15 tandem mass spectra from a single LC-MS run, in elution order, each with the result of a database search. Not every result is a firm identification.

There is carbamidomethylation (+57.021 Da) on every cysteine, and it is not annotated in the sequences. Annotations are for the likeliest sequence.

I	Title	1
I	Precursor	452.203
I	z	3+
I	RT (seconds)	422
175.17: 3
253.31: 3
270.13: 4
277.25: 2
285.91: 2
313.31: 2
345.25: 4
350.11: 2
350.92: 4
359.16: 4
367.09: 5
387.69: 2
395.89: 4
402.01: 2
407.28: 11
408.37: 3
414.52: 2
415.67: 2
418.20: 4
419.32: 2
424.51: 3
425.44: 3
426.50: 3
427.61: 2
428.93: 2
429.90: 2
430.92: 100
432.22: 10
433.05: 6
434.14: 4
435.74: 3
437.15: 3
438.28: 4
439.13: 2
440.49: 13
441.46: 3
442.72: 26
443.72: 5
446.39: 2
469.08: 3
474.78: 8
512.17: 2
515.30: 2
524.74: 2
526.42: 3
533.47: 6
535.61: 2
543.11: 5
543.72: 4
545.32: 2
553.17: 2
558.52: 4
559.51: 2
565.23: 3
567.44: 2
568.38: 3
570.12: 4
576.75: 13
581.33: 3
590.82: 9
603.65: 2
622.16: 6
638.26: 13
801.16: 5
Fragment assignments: 175.17: y1, 418.20: y3, 565.23: y4, 622.16: y5, 474.78: y7++, 270.13: b2, 407.28: b3, 570.12: b4, 590.82: b9++, 408.37: b3 isotope
Top candidate: LRHM[+31.9898]YGM[+15.9949]NER, 90%
Share of listed intensity explained: 15%
Bonds covered: 7 of 9
Taxon: Trichococcus patagoniensis
Residues the ladder does not order: L1-R2, N8-E9

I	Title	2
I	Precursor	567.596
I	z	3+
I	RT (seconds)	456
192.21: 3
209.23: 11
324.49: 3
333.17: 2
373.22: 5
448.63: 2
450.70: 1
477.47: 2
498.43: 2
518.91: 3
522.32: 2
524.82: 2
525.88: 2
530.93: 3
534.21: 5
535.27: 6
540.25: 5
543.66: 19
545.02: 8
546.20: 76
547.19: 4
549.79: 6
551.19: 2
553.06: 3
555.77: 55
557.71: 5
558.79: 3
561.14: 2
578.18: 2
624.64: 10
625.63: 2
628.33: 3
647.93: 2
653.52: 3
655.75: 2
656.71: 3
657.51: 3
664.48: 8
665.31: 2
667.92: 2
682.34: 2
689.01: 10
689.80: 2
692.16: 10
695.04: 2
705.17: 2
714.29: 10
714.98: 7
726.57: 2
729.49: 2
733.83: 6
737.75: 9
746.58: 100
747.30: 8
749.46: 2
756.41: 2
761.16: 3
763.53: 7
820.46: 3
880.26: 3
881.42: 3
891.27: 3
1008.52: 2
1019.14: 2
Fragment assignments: 373.22: y3, 545.02: y5, 692.16: y6, 820.46: y7, 891.27: y8, 624.64: y11++, 689.01: y12++, 746.58: y13++, 209.23: b2, 881.42: b8, 664.48: b12++, 714.29: b13++, 737.75: y13-H2O++
Top candidate: AHDEN[+0.9840]NQAKM[+15.9949]GDVVR, 55%; or AHDENN[+0.9840]QAKM[+15.9949]GDVVR, 40%
Positional isomers that this scan does not fully resolve.
Taxon: Trichococcus patagoniensis

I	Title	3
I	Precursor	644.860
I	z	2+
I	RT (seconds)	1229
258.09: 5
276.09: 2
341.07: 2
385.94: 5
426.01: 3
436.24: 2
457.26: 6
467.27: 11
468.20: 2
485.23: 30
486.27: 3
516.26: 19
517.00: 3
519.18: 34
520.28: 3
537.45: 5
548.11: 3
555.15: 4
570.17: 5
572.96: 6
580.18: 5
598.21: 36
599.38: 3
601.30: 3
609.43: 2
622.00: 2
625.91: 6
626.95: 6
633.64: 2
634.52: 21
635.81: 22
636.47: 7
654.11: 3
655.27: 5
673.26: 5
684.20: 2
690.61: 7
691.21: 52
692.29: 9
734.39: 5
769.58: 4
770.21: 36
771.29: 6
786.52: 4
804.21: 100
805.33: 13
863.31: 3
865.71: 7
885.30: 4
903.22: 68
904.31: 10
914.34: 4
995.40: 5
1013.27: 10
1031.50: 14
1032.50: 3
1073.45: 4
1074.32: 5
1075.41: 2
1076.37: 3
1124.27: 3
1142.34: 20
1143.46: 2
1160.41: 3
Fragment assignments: 276.09: y2, 519.18: y5, 691.21: y7, 804.21: y8, 903.22: y9, 1031.50: y10, 516.26: y10++, 385.94: b4, 485.23: b5, 598.21: b6, 655.27: b7, 770.21: b8, 914.34: b10, 1013.27: b11, 1142.34: b12, 673.26: y7-H2O, 885.30: y9-H2O, 467.27: b5-H2O, 580.18: b6-H2O, 995.40: b11-H2O, 457.26: a5, 635.81: precursor-H2O++, 486.27: b5 isotope, 520.28: y5 isotope, 599.38: b6 isotope, 692.29: y7 isotope, 771.29: b8 isotope, 805.33: y8 isotope, 904.31: y9 isotope, 1032.50: y10 isotope, 1143.46: b12 isotope
Top candidate: SGIKVLGN[+0.9840]GSVEK, 95%
Share of listed intensity explained: 79%
Bonds covered: 9 of 12
Taxon: Trichococcus patagoniensis
Residues the ladder does not order: S1-I3, G9-S10

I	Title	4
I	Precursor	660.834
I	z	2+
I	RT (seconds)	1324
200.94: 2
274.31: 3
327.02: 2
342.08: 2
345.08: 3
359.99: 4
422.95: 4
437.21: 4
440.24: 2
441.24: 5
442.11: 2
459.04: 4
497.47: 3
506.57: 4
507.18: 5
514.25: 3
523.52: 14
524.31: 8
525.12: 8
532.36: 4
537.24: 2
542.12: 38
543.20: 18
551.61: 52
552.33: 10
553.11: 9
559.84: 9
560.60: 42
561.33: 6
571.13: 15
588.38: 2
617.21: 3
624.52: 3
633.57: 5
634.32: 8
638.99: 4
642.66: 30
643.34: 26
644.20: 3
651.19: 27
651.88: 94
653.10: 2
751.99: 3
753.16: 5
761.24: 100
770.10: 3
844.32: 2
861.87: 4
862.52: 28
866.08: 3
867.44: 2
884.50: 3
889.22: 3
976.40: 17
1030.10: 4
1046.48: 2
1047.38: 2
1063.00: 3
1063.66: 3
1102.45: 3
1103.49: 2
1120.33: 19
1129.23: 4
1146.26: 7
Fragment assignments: 437.21: y3, 761.24: y6, 862.52: y7, 976.40: y8, 1120.33: y10, 560.60: y10++, 200.94: b2, 345.08: b4, 459.04: b5, 884.50: b9, 1047.38: b10, 844.32: y7-H2O, 1046.48: y9-NH3, 1102.45: y10-H2O, 551.61: y10-H2O++, 327.02: b4-H2O, 441.24: b5-H2O, 542.12: b6-H2O, 867.44: b9-NH3, 651.88: precursor-H2O++
Top candidate: SLGSNTPINM[+31.9898]VR, 90%
Share of listed intensity explained: 59%
Bonds covered: 6 of 11
Taxon: Trichococcus patagoniensis
Residues the ladder does not order: S1-L2, G3-S4, P7-N9, V11-R12

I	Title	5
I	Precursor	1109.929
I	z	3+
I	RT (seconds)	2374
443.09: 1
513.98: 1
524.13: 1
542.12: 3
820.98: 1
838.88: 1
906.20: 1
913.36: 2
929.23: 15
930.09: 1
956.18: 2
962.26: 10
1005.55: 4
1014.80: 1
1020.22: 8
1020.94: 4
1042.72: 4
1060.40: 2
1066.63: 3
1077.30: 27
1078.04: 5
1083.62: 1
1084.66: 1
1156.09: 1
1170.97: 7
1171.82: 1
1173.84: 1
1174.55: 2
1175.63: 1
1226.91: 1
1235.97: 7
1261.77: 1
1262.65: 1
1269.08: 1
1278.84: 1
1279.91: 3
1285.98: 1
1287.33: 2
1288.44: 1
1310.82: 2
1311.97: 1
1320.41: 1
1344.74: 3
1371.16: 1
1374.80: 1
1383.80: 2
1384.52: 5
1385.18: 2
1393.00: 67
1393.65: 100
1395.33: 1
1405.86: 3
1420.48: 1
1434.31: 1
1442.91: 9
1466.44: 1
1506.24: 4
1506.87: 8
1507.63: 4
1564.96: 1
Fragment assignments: 1020.22: y19++, 1170.97: y22++, 1235.97: y23++, 1344.74: y25++, 1393.65: y26++, 929.23: y26+++, 542.12: b5, 1384.52: b13, 1506.87: b28++, 962.26: y27+++ or b27+++, 1077.30: y20++ or b20++, 1442.91: y27++ or b27++
Top candidate: SLIEVPMSESTIPHKVIGSFCGGNVMLKPAK isolated at M+1, 95%
Share of listed intensity explained: 58%
Bonds covered: 7 of 30
Taxon: Trichococcus patagoniensis
Residues the ladder does not order: S1-V5, M7-S8, S10-I12, H14-K28, P29-K31

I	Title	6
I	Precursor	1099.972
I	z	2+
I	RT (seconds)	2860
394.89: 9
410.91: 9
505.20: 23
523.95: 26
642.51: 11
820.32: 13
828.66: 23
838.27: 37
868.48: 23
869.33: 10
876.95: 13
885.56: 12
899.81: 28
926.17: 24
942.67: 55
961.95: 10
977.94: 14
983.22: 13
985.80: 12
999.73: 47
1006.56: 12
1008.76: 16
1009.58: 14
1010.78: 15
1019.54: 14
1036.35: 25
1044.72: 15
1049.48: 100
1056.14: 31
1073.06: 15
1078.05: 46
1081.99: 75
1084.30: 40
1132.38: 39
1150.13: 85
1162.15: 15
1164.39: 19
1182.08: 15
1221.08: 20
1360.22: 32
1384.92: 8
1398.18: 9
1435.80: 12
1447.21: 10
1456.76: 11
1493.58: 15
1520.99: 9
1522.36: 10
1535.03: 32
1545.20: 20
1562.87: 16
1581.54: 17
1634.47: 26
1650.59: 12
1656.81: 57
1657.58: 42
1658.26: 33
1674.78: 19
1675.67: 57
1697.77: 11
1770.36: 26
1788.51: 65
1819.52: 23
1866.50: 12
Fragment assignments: 410.91: y3, 523.95: y4, 1049.48: y9, 1164.39: y10, 1493.58: y14, 1866.50: y19, 876.95: b11, 977.94: b12, 1150.13: b14, 1360.22: b16, 1675.67: b19, 1788.51: b20, 1545.20: b18-NH3
Top candidate: MGGSGN[+0.9840]GGSGNTGDPLDSILNDY, 85%
Share of listed intensity explained: 29%
Bonds covered: 9 of 22
Taxon: Trichococcus patagoniensis
Residues the ladder does not order: M1-S4, G5-S9, G10-N11, P15-L16, D17-I19, N21-Y23

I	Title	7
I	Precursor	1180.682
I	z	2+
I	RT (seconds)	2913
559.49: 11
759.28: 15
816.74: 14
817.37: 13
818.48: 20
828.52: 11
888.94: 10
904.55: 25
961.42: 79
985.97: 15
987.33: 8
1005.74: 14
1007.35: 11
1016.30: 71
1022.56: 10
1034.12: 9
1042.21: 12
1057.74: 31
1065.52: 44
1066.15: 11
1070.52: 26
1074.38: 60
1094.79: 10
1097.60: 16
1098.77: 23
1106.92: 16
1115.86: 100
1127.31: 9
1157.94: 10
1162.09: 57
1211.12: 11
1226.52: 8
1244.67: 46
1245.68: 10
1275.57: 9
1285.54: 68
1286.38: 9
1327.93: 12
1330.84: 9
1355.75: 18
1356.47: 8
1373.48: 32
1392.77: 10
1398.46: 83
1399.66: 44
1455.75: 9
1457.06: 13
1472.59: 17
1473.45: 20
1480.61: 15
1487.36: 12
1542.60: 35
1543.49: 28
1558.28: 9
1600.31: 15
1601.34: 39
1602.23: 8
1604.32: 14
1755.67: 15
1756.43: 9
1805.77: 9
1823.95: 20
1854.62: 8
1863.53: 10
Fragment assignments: 817.37: y7, 904.55: y8, 961.42: y9, 1074.38: y10, 1244.67: y12, 1373.48: y13, 1472.59: y14, 1016.30: y19++, 1065.52: y20++, 759.28: b7, 1285.54: b12, 1398.46: b13, 1455.75: b14, 1542.60: b15, 1823.95: b18, 1226.52: y12-H2O, 1097.60: b10-H2O, 1805.77: b18-H2O, 1245.68: y12 isotope, 1286.38: b12 isotope, 1399.66: b13 isotope, 1543.49: b15 isotope
Top candidate: TKVPAFDKVEAVIGSPALFLEK isolated at M+1, 99%
Share of listed intensity explained: 51%
Bonds covered: 11 of 21
Taxon: Trichococcus patagoniensis
Residues the ladder does not order: T1-K2, P4-D7, A11-V12, P16-L18, F19-K22

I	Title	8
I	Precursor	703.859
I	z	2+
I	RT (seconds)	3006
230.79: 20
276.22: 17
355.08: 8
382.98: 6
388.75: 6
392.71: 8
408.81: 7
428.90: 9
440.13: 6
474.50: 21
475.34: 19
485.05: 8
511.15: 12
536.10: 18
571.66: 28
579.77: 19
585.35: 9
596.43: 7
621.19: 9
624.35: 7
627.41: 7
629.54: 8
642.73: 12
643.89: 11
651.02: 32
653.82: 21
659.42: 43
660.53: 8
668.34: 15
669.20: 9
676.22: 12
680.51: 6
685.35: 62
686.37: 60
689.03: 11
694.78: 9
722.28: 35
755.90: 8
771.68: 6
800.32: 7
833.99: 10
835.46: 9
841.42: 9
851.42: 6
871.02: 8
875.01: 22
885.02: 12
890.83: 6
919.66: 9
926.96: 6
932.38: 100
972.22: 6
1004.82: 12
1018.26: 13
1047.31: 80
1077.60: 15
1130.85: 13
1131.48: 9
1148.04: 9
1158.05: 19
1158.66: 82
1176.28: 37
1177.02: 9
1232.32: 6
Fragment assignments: 276.22: y2, 536.10: y4, 651.02: y5, 722.28: y6, 835.46: y7, 932.38: y8, 1047.31: y9, 1176.28: y10, 230.79: b2, 685.35: b6, 871.02: b8, 1018.26: b9, 1131.48: b10, 1232.32: b11, 694.78: precursor-H2O++
Top candidate: VMT[+27.9949]DPIADFLTR, 90%
Share of listed intensity explained: 40%
Bonds covered: 10 of 11
Taxon: Trichococcus patagoniensis
Residues the ladder does not order: V1-M2

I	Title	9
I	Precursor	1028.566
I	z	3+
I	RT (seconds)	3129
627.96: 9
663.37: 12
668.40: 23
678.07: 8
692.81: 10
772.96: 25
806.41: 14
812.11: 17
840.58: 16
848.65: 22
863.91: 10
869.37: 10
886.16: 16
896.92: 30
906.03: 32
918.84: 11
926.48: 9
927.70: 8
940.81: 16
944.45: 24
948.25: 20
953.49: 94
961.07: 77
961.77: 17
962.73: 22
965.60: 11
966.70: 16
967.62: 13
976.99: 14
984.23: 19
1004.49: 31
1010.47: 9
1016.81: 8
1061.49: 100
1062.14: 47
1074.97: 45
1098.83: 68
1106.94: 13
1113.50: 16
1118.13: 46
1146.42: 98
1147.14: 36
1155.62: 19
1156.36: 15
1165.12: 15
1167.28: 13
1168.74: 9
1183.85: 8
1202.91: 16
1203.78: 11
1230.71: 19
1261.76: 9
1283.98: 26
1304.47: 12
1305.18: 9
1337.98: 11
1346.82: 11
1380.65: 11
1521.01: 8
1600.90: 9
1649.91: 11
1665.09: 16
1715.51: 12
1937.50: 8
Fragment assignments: 1098.83: y10, 627.96: y11++, 806.41: y15++, 863.91: y16++, 1004.49: y19++, 1061.49: y20++, 1118.13: y21++, 1304.47: y25++, 848.65: b8, 961.77: b9, 1346.82: b26++, 906.03: b18-H2O++, 984.23: b19-H2O++, 1337.98: b26-H2O++, 1155.62: b22++ or b11-NH3
Top candidate: AIYQSDLGINPANDGSVIRLVIPALTSER isolated at M+1, 98%
Share of listed intensity explained: 30%
Bonds covered: 9 of 28
Taxon: Trichococcus patagoniensis
Residues the ladder does not order: A1-Q4, S5-G8, P11-N13, G15-I18, L20-T26, S27-R29

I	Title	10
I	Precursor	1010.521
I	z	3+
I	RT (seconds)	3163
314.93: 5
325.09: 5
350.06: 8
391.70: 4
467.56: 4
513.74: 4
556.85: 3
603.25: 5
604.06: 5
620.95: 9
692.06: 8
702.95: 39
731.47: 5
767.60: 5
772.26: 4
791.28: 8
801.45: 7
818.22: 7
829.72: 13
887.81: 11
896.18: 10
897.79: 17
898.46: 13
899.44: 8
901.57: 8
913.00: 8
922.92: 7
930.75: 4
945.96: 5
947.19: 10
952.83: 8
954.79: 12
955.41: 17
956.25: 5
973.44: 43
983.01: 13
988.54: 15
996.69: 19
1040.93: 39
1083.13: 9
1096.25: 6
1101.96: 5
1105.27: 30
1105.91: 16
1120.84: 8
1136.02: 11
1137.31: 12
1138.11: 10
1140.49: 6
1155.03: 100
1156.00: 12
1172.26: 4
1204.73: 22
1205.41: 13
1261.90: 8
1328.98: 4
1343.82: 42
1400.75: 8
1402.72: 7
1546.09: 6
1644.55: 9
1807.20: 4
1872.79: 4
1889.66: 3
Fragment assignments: 513.74: y9++, 897.79: y17++, 955.41: y18++, 1040.93: y20++, 1105.27: y21++, 1155.03: y22++, 1204.73: y23++, 1261.90: y24++, 1343.82: y25++, 896.18: y25+++, 996.69: y19-H2O++, 325.09: b3-H2O, 603.25: b5-H2O, 801.45: b7-H2O
Top candidate: QTIYDVVEATNPM[+15.9949]ALGGIIYTDISKDGK isolated at M+1, 90%
Share of listed intensity explained: 42%
Bonds covered: 9 of 27
Taxon: Trichococcus patagoniensis
Residues the ladder does not order: Q1-I3, A9-T10, P12-I19, Y20-K28

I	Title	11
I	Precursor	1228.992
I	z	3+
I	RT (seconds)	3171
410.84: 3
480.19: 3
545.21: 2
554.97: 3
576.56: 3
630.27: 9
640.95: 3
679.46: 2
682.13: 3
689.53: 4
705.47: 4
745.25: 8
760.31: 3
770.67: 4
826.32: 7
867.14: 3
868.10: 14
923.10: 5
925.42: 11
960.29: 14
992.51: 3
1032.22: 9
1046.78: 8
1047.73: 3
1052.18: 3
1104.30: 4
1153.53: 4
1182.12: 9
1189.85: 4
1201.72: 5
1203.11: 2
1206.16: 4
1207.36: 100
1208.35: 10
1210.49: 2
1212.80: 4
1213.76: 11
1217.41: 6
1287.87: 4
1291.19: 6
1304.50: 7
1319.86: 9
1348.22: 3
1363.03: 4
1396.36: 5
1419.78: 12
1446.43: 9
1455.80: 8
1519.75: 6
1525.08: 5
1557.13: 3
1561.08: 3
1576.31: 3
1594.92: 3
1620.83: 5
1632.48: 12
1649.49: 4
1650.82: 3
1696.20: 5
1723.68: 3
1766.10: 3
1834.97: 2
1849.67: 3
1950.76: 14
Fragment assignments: 745.25: y6, 960.29: y8, 1104.30: y10, 1217.41: y11, 1304.50: y12, 1519.75: y14, 760.31: y14++, 1620.83: y15, 925.42: y17++, 1046.78: y31+++, 826.32: b19++, 1950.76: b22, 1032.22: b23++, 1419.78: b31++, 1632.48: b35++, 630.27: y5-H2O
Top candidate: SGSGVSAGGPVRAVVELAGIADITSKSLGSNTPINM[+15.9949]VR isolated at M+1, 90%
Share of listed intensity explained: 30%
Bonds covered: 13 of 37
Taxon: Trichococcus patagoniensis
Residues the ladder does not order: S1-A7, G8-G19, I20-A21, S25-K26, G29-S30, P33-N35, M36-R38

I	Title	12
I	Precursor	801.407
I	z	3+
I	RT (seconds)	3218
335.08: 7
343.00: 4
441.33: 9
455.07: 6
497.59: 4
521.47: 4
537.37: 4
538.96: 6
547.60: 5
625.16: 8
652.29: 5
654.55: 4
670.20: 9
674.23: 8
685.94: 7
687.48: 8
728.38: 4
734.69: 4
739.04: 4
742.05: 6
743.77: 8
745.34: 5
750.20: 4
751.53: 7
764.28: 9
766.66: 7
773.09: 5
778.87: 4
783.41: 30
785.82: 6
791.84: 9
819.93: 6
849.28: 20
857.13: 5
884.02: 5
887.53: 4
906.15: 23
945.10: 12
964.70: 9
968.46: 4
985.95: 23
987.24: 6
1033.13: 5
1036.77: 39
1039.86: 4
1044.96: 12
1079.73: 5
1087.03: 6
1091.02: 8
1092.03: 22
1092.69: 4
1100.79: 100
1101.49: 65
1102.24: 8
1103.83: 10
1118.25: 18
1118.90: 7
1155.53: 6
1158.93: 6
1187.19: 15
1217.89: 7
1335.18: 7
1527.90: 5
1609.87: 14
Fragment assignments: 1527.90: y13, 849.28: y15++, 906.15: y16++, 1036.77: y18++, 1100.79: y19++, 773.09: b14++, 441.33: y3-H2O, 1092.03: y19-H2O++, 687.48: b6-NH3, 764.28: y13++ or b14-H2O++
Top candidate: TVENFLGLAESGYYDGIIFHR isolated at M+1, 80%; or TVEN[+0.9840]FLGLAESGYYDGIIFHR, 10%
A deamidated peptide is hard to tell from a heavier isotope of the unmodified one.
Taxon: Trichococcus patagoniensis

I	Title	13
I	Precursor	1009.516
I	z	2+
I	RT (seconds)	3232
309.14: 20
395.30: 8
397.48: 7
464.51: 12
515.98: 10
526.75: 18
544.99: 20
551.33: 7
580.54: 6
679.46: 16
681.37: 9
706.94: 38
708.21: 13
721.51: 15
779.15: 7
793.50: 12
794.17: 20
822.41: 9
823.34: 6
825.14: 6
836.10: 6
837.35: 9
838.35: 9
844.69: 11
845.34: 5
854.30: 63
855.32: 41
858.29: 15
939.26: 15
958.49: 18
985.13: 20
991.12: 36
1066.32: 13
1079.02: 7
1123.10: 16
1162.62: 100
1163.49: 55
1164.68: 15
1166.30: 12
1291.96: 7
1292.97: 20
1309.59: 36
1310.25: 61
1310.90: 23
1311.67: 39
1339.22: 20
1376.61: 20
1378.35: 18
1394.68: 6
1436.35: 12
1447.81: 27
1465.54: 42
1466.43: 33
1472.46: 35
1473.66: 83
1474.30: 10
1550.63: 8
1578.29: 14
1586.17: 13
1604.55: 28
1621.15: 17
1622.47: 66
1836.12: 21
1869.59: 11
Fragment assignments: 395.30: y3, 551.33: y5, 721.51: y7, 822.41: y8, 1162.62: y12, 1309.59: y13, 1472.46: y14, 793.50: y15++, 706.94: b6, 854.30: b7, 1066.32: b9, 1394.68: b13, 1465.54: b14, 1869.59: b18, 836.10: b7-H2O, 1376.61: b13-H2O, 515.98: a5, 823.34: y8 isotope, 855.32: b7 isotope, 1163.49: y12 isotope, 1466.43: b14 isotope
Top candidate: DMALLYFPDGATVAGVFTK isolated at M+2, 99%
Share of listed intensity explained: 41%
Bonds covered: 11 of 18
Taxon: Trichococcus patagoniensis
Residues the ladder does not order: D1-L4, P8-D9, G10-A11, G15-V16, F17-T18

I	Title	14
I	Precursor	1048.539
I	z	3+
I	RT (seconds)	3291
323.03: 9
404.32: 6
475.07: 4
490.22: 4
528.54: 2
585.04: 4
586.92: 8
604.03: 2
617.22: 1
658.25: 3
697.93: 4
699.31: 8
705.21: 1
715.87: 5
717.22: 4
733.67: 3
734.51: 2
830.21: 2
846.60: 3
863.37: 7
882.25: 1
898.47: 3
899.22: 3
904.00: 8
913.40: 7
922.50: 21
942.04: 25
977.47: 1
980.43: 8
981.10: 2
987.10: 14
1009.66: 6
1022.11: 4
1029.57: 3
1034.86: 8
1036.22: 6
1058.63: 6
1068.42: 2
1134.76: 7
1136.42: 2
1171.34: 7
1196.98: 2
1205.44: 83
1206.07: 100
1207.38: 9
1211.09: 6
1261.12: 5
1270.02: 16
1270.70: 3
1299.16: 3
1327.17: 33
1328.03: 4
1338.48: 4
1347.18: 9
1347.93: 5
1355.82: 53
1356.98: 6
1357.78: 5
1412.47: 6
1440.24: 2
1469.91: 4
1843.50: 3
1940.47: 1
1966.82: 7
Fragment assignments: 404.32: y3, 586.92: y10++, 922.50: y16++, 987.10: y17++, 1206.07: y21++, 1270.02: y22++, 1327.17: y23++, 1355.82: y24++, 1412.47: y25++, 942.04: y25+++, 980.43: y26+++, 490.22: b5, 830.21: b8, 1261.12: y22-H2O++, 1034.86: y18-H2O++ or y18-NH3++
Top candidate: GFDIGNEPNLIEENIEADENALEIVRTK isolated at M+1, 80%; or GFDIGN[+0.9840]EPNLIEENIEADENALEIVRTK, 5%
A deamidated peptide is hard to tell from a heavier isotope of the unmodified one.
Taxon: Trichococcus patagoniensis

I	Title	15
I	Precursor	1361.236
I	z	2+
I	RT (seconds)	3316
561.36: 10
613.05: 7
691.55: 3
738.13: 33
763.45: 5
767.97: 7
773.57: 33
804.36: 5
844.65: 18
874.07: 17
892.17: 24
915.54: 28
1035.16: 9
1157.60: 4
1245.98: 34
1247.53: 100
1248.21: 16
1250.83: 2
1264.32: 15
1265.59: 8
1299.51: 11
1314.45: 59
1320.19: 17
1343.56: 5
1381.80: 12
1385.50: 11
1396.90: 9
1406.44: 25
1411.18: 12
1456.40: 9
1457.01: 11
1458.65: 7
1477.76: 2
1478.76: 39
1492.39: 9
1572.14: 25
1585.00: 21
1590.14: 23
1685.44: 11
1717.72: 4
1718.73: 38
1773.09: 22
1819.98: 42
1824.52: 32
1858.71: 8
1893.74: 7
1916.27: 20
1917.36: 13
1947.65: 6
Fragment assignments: 561.36: y5, 773.57: y7, 844.65: y8, 915.54: y9, 1314.45: y13, 1457.01: y15, 1585.00: y17, 1773.09: y19, 1247.53: y26++, 804.36: b7, 1477.76: b16, 1718.73: b18
Top candidate: LLPIGYFGSSTGAAAALQSAAVLGDEIK isolated at M+1, 99%
Share of listed intensity explained: 39%
Bonds covered: 12 of 27
Taxon: Trichococcus patagoniensis
Residues the ladder does not order: P3-F7, G8-S9, S10-T11, G12-A13, L17-Q18, V22-L23, G24-K28

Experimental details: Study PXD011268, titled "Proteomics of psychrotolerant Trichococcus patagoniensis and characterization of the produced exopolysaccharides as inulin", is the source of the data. Sample from Trichococcus patagoniensis. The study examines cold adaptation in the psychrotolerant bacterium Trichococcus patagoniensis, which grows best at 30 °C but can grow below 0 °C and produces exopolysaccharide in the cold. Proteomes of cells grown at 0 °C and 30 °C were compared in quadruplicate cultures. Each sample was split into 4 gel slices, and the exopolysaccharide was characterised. Experimental condition: strain: DSM 18806T; material: cells; treatment: growth at 0 °C; extract: French press lysate, in-gel tryptic digest; fraction: gel slice d. Proteolytic enzyme: trypsin. These are CID spectra acquired on LTQ Orbitrap. Fragment tolerance: 0.5 m/z.